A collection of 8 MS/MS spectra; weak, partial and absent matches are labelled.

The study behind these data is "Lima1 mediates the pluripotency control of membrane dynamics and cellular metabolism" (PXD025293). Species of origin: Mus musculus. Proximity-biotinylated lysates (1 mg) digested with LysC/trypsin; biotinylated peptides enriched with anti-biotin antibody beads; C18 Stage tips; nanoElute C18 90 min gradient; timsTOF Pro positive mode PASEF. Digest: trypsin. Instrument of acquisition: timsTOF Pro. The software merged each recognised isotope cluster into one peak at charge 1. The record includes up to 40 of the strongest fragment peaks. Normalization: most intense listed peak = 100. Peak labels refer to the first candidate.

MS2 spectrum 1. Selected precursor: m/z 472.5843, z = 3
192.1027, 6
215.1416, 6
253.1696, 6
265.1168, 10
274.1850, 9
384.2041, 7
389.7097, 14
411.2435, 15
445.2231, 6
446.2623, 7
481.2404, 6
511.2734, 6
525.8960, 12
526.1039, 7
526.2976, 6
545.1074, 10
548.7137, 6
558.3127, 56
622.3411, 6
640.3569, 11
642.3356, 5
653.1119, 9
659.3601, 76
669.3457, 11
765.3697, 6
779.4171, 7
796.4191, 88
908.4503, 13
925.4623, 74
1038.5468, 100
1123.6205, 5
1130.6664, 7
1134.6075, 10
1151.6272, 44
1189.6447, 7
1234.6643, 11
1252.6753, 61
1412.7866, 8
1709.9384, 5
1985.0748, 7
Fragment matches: 274.1850 is y2 +VR, 411.2435 is y3 +H, 558.3127 is y4 +F, 659.3601 is y5 +T, 796.4191 is y6 +H, 925.4623 is y7 +E, 1038.5468 is y8 +L, 1151.6272 is y9 +I, 1252.6753 is y10 +T, 265.1168 is b2 +YT, 642.3356 is y5-NH3, 389.7097 is y6-H2O^2, 1134.6075 is y9-NH3, 1234.6643 is y10-H2O, 384.2041 is internal FHV, 481.2404 is internal LEHT
Sequences that fit: {"YTILEHTFHVR": "99%"}
Modifications: none | Cleavages seen: 9 of 10 | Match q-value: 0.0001 | Protein's organism: Mus musculus | Order not fixed by the main ion series: V10-R11

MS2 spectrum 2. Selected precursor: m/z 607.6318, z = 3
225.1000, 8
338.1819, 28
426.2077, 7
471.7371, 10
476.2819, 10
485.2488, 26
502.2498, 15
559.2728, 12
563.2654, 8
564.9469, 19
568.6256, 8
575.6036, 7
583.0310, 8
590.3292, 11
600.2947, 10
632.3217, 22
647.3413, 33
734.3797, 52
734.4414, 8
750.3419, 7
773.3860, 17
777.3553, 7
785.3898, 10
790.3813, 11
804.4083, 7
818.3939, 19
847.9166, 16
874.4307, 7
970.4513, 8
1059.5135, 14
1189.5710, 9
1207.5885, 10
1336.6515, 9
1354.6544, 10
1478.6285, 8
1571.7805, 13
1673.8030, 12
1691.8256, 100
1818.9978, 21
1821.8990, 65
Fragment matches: 476.2819 is y4, 590.3292 is y5 +N, 647.3413 is y6 +G, 734.3797 is y7 +S, 502.2498 is y9^2 +T(-h2o)W, 1189.5710 is y10 +W, 1336.6515 is y11 +F, 225.1000 is b2 +SH, 338.1819 is b3 +I, 485.2488 is b4 +F, 632.3217 is b5 +F, 818.3939 is b6 +W, 790.3813 is y13-NH3^2
Sequences that fit: {"SHIFFWT(-h2o)WSGNSLTR": "90%"}
Modifications: dehydration on T7 | Cleavages seen: 9 of 14 | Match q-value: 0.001 | Protein's organism: Mus musculus | Order not fixed by the main ion series: S1-H2, T7-W8, S12-R15

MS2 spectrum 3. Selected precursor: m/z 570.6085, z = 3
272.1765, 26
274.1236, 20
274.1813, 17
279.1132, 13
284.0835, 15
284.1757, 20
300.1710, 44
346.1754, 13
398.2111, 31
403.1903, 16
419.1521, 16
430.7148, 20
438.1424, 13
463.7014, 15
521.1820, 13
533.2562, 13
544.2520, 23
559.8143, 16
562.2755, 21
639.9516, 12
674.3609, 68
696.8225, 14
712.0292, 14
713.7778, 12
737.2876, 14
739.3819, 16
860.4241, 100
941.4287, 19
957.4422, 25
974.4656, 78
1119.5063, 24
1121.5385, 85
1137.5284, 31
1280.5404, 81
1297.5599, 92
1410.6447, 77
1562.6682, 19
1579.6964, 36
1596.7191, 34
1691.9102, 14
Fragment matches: 398.2111 is y3 +NHK, 674.3609 is y5 +IY, 860.4241 is y7 +GE, 430.7148 is y7^2, 974.4656 is y8 +N, 1137.5284 is y9 +Y, 1297.5599 is y10 +C(cam), 1410.6447 is y11 +L, 1596.7191 is y12 +W, 300.1710 is b2 +LW, 544.2520 is y4-NH3, 957.4422 is y8-NH3, 1280.5404 is y10-NH3, 696.8225 is y11-H2O^2, 1579.6964 is y12-NH3, 272.1765 is a2, 274.1236 is internal LC(cam), 438.1424 is internal C(cam)YN
Sequences that fit: {"LWLC(cam)YNGEIYNHK": "99%"}
Modifications: carbamidomethylation on C4 | Cleavages seen: 8 of 12 | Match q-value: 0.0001 | Protein's organism: Mus musculus | Order not fixed by the main ion series: G7-E8, I9-Y10, N11-K13

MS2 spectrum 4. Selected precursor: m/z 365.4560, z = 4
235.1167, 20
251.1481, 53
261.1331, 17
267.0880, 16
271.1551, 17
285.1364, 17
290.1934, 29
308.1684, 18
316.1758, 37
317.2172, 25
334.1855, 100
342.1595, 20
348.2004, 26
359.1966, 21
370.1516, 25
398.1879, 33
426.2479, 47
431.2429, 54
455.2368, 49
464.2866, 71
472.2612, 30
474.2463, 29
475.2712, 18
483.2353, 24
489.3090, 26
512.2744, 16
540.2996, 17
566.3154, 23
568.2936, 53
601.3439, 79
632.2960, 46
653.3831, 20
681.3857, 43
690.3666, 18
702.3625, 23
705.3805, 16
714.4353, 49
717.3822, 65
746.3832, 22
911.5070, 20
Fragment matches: 317.2172 is y3 +GLK, 464.2866 is y4 +F, 601.3439 is y5 +H, 714.4353 is y6 +L, 426.2479 is y7^2 +H, 251.1481 is b2 +LH, 398.1879 is b3 +M(ox), 334.1855 is b3-CH4SO, 681.3857 is b6-CH4SO, 348.2004 is internal LPH, 455.2368 is internal LHFG
Sequences that fit: {"LHM(ox)LPHLHFGLK": "99%"}
Modifications: oxidation on M3 | Cleavages seen: 7 of 11 | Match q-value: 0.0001 | Protein's organism: Mus musculus | Order not fixed by the main ion series: L1-H2, L4-P5, G10-K12

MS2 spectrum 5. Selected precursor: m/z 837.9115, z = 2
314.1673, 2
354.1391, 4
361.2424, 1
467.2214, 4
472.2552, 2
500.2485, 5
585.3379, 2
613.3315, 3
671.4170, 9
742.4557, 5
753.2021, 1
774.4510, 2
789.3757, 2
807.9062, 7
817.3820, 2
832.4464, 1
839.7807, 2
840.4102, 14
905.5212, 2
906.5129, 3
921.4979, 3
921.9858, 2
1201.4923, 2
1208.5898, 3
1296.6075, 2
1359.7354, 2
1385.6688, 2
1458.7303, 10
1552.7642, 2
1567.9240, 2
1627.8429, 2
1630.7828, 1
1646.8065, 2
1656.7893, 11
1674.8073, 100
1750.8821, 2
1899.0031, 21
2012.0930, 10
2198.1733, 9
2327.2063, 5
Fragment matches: 361.2424 is y3 +TIK, 774.4510 is y6 +WNL, 1208.5898 is y9 +SW(diox)E, 1458.7303 is y11 +HL, 354.1391 is b3 +TDH, 467.2214 is b4 +L, 1201.4923 is b9, 1674.8073 is precursor
Sequences that fit: {"TDHLSW(diox)EWNLTIK": "35%"}

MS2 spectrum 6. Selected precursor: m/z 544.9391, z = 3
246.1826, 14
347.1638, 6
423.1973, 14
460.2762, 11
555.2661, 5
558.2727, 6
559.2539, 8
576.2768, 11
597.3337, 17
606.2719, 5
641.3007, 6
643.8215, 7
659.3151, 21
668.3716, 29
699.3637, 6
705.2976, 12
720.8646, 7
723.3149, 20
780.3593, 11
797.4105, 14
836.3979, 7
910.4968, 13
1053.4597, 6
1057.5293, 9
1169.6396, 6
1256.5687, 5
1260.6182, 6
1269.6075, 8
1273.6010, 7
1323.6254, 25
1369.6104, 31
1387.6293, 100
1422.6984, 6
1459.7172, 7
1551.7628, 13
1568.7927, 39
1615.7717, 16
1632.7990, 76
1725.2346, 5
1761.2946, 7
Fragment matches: 246.1826 is y2 +VK, 460.2762 is y4 +VD, 597.3337 is y5 +H, 668.3716 is y6 +A, 797.4105 is y7 +E, 910.4968 is y8 +I, 1057.5293 is y9 +M(ox), 643.8215 is y11^2 +QT, 576.2768 is b4, 723.3149 is b5 +M(ox), 836.3979 is b6 +I, 1387.6293 is b11, 1269.6075 is y11-NH3, 558.2727 is b4-H2O, 559.2539 is b4-NH3, 659.3151 is b5-CH4SO, 705.2976 is b5-H2O, 1323.6254 is b11-CH4SO, 1369.6104 is b11-H2O, 1422.6984 is b12-CH4SO, 1632.7990 is precursor, 423.1973 is internal AHVD
Sequences that fit: {"KW(diox)QTM(ox)IEAHVDVK": "80%"}

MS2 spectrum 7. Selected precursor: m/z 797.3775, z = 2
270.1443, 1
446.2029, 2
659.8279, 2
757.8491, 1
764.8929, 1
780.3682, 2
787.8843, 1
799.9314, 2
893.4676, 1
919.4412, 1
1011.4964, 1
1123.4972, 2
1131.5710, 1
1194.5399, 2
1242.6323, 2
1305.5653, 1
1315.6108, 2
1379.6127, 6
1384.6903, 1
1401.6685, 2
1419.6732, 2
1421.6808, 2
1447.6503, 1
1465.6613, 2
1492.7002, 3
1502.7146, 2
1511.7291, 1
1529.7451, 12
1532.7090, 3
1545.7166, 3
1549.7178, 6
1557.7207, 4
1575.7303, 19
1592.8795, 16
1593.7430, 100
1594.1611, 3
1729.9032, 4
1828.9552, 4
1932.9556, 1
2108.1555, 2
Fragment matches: 919.4412 is y7, 1123.4972 is y9 +GM(ox), 1194.5399 is y10 +A, 1379.6127 is y12 +GQ, 1492.7002 is y13 +L, 1447.6503 is b13, 1305.5653 is y11-NH3, 1315.6108 is y12-CH4SO, 1593.7430 is precursor
Sequences that fit: {"TLGQAGM(ox)HATYYHK": "90%"}
Modifications: oxidation on M7 | Cleavages seen: 6 of 13 | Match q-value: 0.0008 | Protein's organism: Mus musculus | Order not fixed by the main ion series: G3-Q4, G6-M7, H8-H13

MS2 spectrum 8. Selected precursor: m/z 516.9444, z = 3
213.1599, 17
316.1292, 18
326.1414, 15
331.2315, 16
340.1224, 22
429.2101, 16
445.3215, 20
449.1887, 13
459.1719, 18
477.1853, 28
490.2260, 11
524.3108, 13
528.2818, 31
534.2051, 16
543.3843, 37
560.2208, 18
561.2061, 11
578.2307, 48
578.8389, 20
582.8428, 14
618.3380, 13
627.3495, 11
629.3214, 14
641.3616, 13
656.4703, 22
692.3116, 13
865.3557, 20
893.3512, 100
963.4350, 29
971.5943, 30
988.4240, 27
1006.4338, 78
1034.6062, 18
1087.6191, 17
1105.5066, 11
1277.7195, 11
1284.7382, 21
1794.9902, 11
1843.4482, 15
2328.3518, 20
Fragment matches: 331.2315 is y3 +IAK, 543.3843 is y5 +VI, 656.4703 is y6 +I, 971.5943 is y8 +PW(diox), 340.1224 is b3 +DHS, 477.1853 is b4 +H, 578.2307 is b5 +T, 893.3512 is b7 +PW(diox), 1006.4338 is b8 +I, 1105.5066 is b9 +V, 459.1719 is b4-H2O, 560.2208 is b5-H2O, 988.4240 is b8-H2O, 449.1887 is a4, 865.3557 is a7, 213.1599 is internal IV, 316.1292 is internal PW(diox), 429.2101 is internal PW(diox)I, 528.2818 is internal PW(diox)IV, 641.3616 is internal PW(diox)IVI
Sequences that fit: {"DHSHTPW(diox)IVIIAK": "90%"}
Modifications: dioxidation on W7 | Cleavages seen: 7 of 12 | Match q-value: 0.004 | Protein's organism: Mus musculus | Order not fixed by the main ion series: D1-S3, P6-W7, I11-K13